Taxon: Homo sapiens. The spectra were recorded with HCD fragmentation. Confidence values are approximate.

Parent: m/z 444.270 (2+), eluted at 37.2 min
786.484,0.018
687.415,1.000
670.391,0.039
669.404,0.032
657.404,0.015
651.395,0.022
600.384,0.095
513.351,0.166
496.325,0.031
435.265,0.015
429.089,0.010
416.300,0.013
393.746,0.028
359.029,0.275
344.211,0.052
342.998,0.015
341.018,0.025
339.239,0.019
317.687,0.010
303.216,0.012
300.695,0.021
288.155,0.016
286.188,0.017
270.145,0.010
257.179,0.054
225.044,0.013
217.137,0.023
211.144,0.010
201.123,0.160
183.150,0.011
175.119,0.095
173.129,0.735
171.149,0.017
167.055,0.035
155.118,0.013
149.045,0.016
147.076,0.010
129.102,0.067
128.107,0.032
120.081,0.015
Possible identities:
- TVSSPLKR: very high, 99%
Mods: none | Chemical formula: C38H70N12O12 | Cleavages seen: 7 of 7 | Measured neutral mass: 886.525 Da | Residues the ladder does not order: none
Fragment assignments: y1 175.119; y2 303.216; y3 416.300; y4 513.351; y4 2+ 257.179; y5 600.384; y5 2+ 300.695; y6 687.415; y6 2+ 344.211; y7 786.484; y7 2+ 393.746; b2 201.123; b3 288.155; y2-NH3 286.188; y4-NH3 496.325; y6-H2O 669.404; y6-NH3 670.391; b3-H2O 270.145; a2 173.129; precursor-H2O 2+ 435.265; int(PL-CO) 183.150; int(PL) 211.144; int(PLK) 339.239